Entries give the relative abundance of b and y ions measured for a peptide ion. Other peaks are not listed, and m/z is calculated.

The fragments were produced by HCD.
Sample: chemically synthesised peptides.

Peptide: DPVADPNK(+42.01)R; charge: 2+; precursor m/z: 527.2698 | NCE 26
175.119 4 "y1"
213.087 28 "b2"
278.664 4 "y4^2"
312.155 49 "b3"
383.193 31 "b4"
421.230 5 "y7^2"
469.756 21 "y8^2"
498.219 20 "b5"
556.320 98 "y4"
671.347 59 "y5"
742.384 100 "y6"
841.453 24 "y7"

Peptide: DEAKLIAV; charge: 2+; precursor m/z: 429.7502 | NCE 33
118.086 100 "y1"
189.123 60 "y2"
245.077 59 "b2"
316.114 21 "b3"
444.209 27 "b4"
543.386 4 "y5"
557.293 76 "b5"
614.424 16 "y6"
670.377 26 "b6"
741.414 9 "b7"

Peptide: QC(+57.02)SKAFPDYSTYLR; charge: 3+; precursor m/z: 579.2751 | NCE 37
175.119 35 "y1"
288.203 15 "y2"
289.096 5 "b2"
451.266 32 "y3"
504.223 2 "b4"
507.748 9 "y8^2"
552.314 58 "y4"
575.261 1 "b5"
639.346 100 "y5"
722.329 6 "b6"
802.409 88 "y6"
917.436 65 "y7"
1014.489 49 "y8"
1161.557 5 "y9"
1232.595 5 "y10"

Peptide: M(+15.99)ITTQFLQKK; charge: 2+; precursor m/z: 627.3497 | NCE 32
147.113 14 "y1"
261.127 32 "b2"
275.208 20 "y2"
362.174 19 "b3"
396.242 1 "y6^2"
403.266 14 "y3"
446.766 4 "y7^2"
463.222 2 "b4"
497.290 19 "y8^2"
516.350 14 "y4"
553.832 4 "y9^2"
663.419 23 "y5"
738.349 4 "b6"
791.477 14 "y6"
851.433 2 "b7"
892.525 38 "y7"
979.492 1 "b8"
993.573 100 "y8"
1106.657 7 "y9"